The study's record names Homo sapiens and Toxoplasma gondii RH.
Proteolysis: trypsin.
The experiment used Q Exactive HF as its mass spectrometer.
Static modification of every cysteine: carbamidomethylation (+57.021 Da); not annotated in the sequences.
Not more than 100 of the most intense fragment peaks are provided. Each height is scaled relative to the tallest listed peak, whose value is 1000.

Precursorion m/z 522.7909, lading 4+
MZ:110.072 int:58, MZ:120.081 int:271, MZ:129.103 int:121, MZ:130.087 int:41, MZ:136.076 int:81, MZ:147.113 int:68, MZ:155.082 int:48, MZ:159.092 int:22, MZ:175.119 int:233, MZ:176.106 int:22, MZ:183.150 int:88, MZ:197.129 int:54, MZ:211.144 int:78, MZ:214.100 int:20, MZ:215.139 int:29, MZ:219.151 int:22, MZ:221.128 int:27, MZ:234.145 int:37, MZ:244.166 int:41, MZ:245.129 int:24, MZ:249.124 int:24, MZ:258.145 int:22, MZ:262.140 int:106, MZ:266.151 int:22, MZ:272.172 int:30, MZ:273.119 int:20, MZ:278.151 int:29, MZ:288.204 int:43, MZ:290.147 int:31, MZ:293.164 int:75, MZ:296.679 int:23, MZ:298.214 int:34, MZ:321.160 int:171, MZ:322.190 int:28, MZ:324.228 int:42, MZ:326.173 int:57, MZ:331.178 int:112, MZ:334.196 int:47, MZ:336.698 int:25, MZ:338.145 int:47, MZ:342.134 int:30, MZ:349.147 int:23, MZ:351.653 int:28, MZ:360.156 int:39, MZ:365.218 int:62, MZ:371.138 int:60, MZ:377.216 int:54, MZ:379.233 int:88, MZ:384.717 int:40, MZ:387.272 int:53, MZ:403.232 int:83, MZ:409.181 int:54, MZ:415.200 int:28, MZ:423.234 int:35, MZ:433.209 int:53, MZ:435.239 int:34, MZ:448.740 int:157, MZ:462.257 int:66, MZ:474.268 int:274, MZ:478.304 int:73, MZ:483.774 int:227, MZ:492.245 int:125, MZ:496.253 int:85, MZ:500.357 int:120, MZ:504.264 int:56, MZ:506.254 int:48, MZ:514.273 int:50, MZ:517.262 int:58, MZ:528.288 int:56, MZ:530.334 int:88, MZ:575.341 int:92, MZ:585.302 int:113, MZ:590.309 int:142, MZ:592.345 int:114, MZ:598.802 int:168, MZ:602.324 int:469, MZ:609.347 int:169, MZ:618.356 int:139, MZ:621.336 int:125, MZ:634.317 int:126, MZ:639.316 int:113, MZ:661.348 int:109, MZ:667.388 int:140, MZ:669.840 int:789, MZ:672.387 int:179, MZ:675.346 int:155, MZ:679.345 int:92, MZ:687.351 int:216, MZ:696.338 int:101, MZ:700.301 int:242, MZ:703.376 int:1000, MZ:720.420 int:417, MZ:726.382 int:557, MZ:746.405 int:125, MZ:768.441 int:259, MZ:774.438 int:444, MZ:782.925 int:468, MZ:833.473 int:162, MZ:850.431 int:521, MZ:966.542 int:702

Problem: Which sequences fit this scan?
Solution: EALPLLLAAYHPQRPGADR
Estimated probability: 99%
Other candidates: none close

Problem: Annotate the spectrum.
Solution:
669.840,y12++
726.382,y13++
782.925,y14++
175.119,y1
598.802,y10++
448.740,y8++
634.317,y11++
136.076,imm Y
110.072,imm H
324.228,internal-LPL
298.214,internal-LLA
290.147,y2
273.119,y2-NH3

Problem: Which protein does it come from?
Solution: RAP domain-containing protein (BN1205_017360, A0A0F7UYS5, Toxoplasma gondii), residues 485 to 503 (not unique: other genes encoding it, 1).

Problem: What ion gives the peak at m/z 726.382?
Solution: The peak at m/z 726.382 comes from y13++, that is, the last 13 residues (LAAYHPQRPGADR), charge 2+.

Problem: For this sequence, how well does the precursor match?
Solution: The m/z calculates to 522.7892, so the error is +3.3 ppm.

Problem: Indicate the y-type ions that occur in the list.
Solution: y1, y2, y8, y10, y11, y12, y13 and y14.